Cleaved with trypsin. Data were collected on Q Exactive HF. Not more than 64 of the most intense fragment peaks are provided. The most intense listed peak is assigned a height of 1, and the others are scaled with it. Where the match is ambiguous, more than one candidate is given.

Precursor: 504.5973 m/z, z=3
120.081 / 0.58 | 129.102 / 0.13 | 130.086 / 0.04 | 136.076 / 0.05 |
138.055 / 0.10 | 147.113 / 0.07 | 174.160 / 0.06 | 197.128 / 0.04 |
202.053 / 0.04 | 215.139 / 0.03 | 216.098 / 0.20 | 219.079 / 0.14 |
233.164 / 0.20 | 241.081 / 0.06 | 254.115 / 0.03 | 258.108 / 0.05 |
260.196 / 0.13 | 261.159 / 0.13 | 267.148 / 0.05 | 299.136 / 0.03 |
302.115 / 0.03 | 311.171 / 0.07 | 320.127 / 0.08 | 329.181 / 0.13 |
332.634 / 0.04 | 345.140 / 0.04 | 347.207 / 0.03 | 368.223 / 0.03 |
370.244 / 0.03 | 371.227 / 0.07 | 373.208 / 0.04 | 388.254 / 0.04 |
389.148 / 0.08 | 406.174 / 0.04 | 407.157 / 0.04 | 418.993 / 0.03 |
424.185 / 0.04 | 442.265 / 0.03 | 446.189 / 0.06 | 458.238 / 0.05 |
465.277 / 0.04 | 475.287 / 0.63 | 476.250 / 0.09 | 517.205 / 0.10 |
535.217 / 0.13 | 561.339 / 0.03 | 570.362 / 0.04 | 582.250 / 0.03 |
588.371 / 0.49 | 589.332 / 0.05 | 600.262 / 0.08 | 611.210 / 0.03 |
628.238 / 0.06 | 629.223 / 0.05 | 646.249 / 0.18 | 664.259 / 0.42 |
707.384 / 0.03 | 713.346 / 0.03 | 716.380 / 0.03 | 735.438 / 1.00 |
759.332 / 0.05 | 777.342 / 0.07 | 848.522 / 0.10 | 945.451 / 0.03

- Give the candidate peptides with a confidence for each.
    AM[Oxidation]TSQEIFLSQIK, probability 99%

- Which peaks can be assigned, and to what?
  120.081 imm(F) | 129.102 y1-H2O | 130.086 y1-NH3 | 147.113 y1 | 216.098 internal SQ | 219.079 b2 | 233.164 internal IF-CO | 258.108 internal QE | 260.196 y2 | 261.159 internal IF | 302.115 b3-H2O | 311.171 internal LSQ-H2O | 320.127 b3 | 329.181 internal LSQ | 345.140 internal SQE | 368.223 y6^2+ | 370.244 y3-H2O | 371.227 y3-NH3 | 388.254 y3 | 389.148 b4-H2O | 407.157 b4 | 442.265 internal LSQI | 446.189 internal TSQE | 475.287 y4 | 476.250 internal FLSQ | 517.205 b5-H2O | 535.217 b5 | 570.362 y5-H2O | 588.371 y5 | 600.262 b6-CH4SO | 646.249 b6-H2O | 664.259 b6 | 713.346 b7-CH4SO | 735.438 y6 | 759.332 b7-H2O | 777.342 b7 | 848.522 y7

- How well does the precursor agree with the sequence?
  Calculated m/z: 504.5973; error: 0.0 ppm.

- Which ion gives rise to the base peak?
  m/z: 735.438 | Ion: y6 | Description: the last 6 residues (FLSQIK), charge 1+

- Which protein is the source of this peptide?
  Cell wall hydrolase (NAB2_3456, A0AAW3RB42, Lactiplantibacillus plantarum), residues 240 to 252; the same sequence is also encoded elsewhere (other genes: 3).

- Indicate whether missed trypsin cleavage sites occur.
  No missed cleavages.